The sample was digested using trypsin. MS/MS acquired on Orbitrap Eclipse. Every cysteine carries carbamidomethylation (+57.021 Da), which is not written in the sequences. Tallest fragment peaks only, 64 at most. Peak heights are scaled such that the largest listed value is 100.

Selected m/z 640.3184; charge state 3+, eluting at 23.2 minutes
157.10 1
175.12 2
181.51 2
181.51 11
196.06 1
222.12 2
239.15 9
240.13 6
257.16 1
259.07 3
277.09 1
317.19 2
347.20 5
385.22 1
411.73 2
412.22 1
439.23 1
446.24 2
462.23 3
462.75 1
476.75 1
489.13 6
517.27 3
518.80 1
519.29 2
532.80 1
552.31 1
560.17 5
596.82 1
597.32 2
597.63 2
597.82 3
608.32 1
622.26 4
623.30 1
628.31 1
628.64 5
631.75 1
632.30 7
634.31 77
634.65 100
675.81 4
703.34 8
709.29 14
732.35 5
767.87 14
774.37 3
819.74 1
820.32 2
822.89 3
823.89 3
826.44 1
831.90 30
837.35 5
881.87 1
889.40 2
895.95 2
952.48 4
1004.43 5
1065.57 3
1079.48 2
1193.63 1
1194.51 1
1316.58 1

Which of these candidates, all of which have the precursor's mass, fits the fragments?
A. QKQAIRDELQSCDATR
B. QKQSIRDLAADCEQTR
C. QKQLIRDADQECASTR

A, namely QKQAIRDELQSCDATR.

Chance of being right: 99%
Assigned peaks: y1 175.12 | y3 347.20 | y4 462.23 | y5 622.26 | y6 709.29 | y7 837.35 | y9 1079.48 | y10 1194.51 | y11++ 675.81 | y12++ 732.35 | y13++ 767.87 | y14++ 831.90 | y15++ 895.95 | y15+++ 597.63 | b2 257.16 | b3 385.22 | y7-NH3 820.32 | y14-H2O++ 822.89 | b2-H2O 239.15 | b2-NH3 240.13 | b4-NH3 439.23 | b5-NH3 552.31 | b7-H2O++ 411.73 | b7-NH3++ 412.22 | b8-NH3 952.48 | b8-NH3++ 476.75 | b9-NH3 1065.57 | b9-H2O++ 532.80 | b10-NH3 1193.63 | b10-H2O++ 596.82 | b10-NH3++ 597.32 | prec-H2O+++ 634.31 | prec-NH3+++ 634.65 | b10-NH3++ isotope 597.82